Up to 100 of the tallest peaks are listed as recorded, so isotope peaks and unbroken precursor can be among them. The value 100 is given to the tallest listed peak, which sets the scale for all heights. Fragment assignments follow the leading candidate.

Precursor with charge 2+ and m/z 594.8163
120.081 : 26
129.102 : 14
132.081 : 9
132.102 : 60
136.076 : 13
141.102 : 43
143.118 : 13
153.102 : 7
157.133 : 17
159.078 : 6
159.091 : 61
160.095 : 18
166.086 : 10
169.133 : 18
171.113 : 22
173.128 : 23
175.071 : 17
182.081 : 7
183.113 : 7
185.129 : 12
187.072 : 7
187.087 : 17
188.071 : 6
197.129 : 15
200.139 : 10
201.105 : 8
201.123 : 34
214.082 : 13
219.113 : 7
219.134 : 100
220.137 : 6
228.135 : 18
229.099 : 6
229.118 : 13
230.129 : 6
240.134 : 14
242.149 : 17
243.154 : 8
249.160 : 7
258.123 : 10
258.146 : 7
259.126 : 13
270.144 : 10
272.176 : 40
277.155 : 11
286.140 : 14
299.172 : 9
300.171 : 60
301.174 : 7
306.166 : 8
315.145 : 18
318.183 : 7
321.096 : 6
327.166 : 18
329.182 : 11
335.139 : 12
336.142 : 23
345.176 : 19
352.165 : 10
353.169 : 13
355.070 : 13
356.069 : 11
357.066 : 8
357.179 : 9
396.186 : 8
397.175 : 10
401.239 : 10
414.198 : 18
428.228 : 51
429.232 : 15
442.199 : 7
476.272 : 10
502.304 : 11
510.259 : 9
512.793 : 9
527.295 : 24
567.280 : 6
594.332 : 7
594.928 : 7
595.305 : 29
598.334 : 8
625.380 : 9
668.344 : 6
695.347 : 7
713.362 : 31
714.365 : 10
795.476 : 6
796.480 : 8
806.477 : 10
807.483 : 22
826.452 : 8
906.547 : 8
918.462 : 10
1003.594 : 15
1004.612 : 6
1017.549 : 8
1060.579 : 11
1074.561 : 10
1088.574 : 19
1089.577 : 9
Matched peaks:
m/z 132.10: y1
m/z 159.09: immonium W
m/z 160.10: immonium W M+1
m/z 201.12: y2-H2O
m/z 219.13: y2
m/z 220.14: y2 M+1
m/z 240.13: internal-LGS-H2O
m/z 258.15: internal-LGS
m/z 272.18: a2
m/z 286.14: internal-VAD
m/z 299.17: internal-QVA
m/z 300.17: b2
m/z 301.17: b2 M+1
m/z 306.17: y3
m/z 345.18: y4-H2O
m/z 357.18: internal-ADLG
m/z 414.20: internal-QVAD
m/z 428.23: b3
m/z 429.23: b3 M+1
m/z 476.27: y5
m/z 527.30: b4
m/z 598.33: b5
m/z 695.35: b6-H2O
m/z 713.36: b6
m/z 714.37: b6 M+1
m/z 826.45: b7
Putative IDs:
  LWQVADLGSSL (99%)
Calculated monoisotopic mass: 1187.6186 Da
Mass error: -0.5 ppm
Explained intensity: 42%
Bonds covered: 9 of 10
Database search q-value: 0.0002
Species: Homo sapiens

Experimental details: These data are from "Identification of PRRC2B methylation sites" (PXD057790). The sample analysed here came from Homo sapiens. Anti-HA immunoprecipitation from HEK 293T cells; S-trap digestion with chymotrypsin, reduction and alkylation, Oasis HLB cleanup; nanoAcquity nanoLC on Q Exactive Plus, DDA Top10; Proteome Discoverer search for arginine methylation. Experimental condition: strain: HEK 293T; extract: chymotrypsin digest. Proteolysis: chymotrypsin. The technique used to fragment the peptides was HCD.